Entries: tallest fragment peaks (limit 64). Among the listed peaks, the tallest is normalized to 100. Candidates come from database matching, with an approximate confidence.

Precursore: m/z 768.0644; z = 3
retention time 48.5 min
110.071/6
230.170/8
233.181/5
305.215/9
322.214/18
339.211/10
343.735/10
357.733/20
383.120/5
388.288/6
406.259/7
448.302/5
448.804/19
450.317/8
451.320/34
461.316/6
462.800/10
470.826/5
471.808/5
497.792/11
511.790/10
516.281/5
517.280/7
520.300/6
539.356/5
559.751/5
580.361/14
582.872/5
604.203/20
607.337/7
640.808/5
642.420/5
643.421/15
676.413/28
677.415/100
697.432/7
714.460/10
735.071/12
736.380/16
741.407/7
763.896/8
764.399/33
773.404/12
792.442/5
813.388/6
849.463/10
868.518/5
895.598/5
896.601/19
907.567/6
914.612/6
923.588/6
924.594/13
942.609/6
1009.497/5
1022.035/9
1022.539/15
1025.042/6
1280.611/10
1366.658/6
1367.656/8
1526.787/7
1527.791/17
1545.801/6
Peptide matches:
1) (+304.21)-RLS(+79.97)APLPSSC(+57.02)GDPEK(+304.21) (0.99)
Chemical formula: C83[13C]14H163N22[15N]4O33PS
Calculated mass: 2301.1685 Da
Mass error: +1.2 ppm
Intensity explained: 53%
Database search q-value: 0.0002
Organism: Homo sapiens
Measured neutral mass: 2301.171 Da
Order not shown by the fragments: L2-L6, P7-S9
What each peak is: 451.320 y1 +K(+304.21), 580.361 y2 +E, 677.415 y3 +P, 339.211 y3^2+, 792.442 y4 +D, 849.463 y5 +G, 1009.497 y6 +C(+57.02), 1280.611 y9 +PSS, 640.808 y9^2+, 461.316 b1 +(+304.21)-R, 511.790 b6^2+, 813.388 b12^2+, 643.421 b3-98, 322.214 b3-98^2+, 714.460 b4-98, 357.733 b4-98^2+, 406.259 b5-98^2+, 924.594 b6-98, 462.800 b6-98^2+, 1527.791 b12-98, 764.399 b12-98^2+, 604.203 internal PSSC(+57.02)GD, 305.215 intact tag

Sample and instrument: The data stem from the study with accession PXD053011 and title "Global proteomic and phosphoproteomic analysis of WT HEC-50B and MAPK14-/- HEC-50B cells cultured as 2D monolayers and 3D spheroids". Species sampled: Homo sapiens. The protease used was trypsin. Spectra were recorded on Orbitrap Exploris 480 using HCD fragmentation.